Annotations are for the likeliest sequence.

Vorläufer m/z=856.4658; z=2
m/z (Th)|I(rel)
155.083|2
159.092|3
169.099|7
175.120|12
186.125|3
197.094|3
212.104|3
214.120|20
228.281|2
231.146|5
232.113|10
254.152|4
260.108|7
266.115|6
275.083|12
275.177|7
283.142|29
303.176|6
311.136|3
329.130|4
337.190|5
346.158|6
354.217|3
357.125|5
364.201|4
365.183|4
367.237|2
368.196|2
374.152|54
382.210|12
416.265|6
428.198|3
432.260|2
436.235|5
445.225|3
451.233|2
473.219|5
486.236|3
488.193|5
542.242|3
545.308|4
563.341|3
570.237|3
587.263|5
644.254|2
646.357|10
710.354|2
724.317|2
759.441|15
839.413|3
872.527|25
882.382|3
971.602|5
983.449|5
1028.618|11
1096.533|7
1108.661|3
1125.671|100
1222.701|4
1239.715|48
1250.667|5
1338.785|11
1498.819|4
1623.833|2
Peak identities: 175.12 is y_1, 303.18 is y_2, 416.27 is y_3, 545.31 is y_4, 646.36 is y_5, 759.44 is y_6, 872.53 is y_7, 971.60 is y_8, 1028.62 is y_9, 1125.67 is y_10, 563.34 is y_10^2, 1239.72 is y_11, 1338.79 is y_12, 1498.82 is y_13, 214.12 is b_2, 374.15 is b_3, 473.22 is b_4, 587.26 is b_5, 197.09 is b_2-17, 357.13 is b_3-17, 570.24 is b_5-17, 724.32 is b_7-17, 186.13 is a_2, 346.16 is a_3, 445.23 is a_4, 155.08 is int PG, 212.10 is int NP, 232.11 is int C(+57.02)V-28, 254.15 is int PGV, 260.11 is int C(+57.02)V, 275.08 is int NC(+57.02), 367.24 is int PGVI, 368.20 is int VNPG, 488.19 is int NC(+57.02)VN
Sequence: VNC(+57.02)VNPGVILTELQR - 0.99
Modified residues: carbamidomethylation on C3 | Calculated monoisotopic mass: 1710.9087 Da | Precursor error: +4.9 ppm | Matched intensity: 74% | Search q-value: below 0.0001 | Protein match: Short-chain dehydrogenease/reductase (692844, Q2F652) | Residues: 177-191 | Protein's organism: Bombyx mori | Neutral mass: 1710.917 Da | Residues the ladder does not order: V1-N2

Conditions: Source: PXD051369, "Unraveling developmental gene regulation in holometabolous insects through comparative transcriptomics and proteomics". The specimen is from Bombyx mori. Conditions of this sample: material: whole animal; time: egg, freshly laid (white); stage: egg. Proteins were proteolysed with trypsin. Instrument used: Orbitrap Exploris 480. Fragmentation used: HCD.